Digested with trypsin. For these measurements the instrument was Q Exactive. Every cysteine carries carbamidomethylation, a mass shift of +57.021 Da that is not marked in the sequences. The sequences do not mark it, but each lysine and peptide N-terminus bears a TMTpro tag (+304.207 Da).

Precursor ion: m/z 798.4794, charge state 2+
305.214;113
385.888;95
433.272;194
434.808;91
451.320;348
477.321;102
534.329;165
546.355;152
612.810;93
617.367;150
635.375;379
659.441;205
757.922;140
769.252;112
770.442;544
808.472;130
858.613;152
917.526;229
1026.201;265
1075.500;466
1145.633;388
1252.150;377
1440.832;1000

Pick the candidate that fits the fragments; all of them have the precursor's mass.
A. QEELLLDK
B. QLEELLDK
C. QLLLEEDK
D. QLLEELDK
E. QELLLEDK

Option D.

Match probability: 99%
Fragment assignments: 305.214 (tag ion), 433.272 (b1), 451.320 (y1), 546.355 (b2), 659.441 (b3), 808.472 (y4), 917.526 (b5), 1145.633 (b7)